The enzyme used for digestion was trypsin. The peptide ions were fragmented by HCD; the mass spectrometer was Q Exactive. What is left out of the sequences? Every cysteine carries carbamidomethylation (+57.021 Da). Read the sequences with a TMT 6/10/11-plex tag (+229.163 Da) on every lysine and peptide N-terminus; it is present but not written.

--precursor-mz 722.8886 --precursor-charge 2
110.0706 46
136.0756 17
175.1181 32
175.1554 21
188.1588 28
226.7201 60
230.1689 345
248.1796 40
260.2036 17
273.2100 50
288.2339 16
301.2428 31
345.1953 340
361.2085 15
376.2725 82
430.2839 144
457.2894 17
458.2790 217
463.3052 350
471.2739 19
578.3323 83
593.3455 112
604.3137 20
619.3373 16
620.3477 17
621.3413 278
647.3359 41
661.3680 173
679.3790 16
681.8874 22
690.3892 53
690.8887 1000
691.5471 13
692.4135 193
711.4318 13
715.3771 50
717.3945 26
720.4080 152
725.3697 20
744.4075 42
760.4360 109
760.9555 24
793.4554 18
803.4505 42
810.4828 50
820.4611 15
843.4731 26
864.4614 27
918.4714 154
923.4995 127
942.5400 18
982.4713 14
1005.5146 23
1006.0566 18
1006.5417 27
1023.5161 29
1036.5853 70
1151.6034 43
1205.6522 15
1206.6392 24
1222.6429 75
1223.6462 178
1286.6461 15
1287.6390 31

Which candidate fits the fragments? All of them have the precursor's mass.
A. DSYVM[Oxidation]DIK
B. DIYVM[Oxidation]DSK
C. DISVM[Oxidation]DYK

Result: B, DIYVM[Oxidation]DSK. Matched b and y ions per candidate: 2 for A, 9 for B and 3 for C.

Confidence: 0.99
Peak labels:
690.8887 → precursor-CH4SO(2+)
463.3052 → y(2)
230.1689 → cleaved tag
345.1953 → b(1)
621.3413 → b(3)
458.2790 → b(2)
692.4135 → a(4)
661.3680 → y(4)-CH4SO
918.4714 → b(6)-CH4SO
720.4080 → b(4)
430.2839 → a(2)
923.4995 → y(6)-CH4SO
593.3455 → a(3)
760.4360 → y(5)-CH4SO
578.3323 → y(3)
376.2725 → y(1)
1036.5853 → y(7)-CH4SO
803.4505 → b(5)-CH4SO
1005.5146 → b(7)-CH4SO
725.3697 → y(4)
136.0756 → Imm-Y
982.4713 → b(6)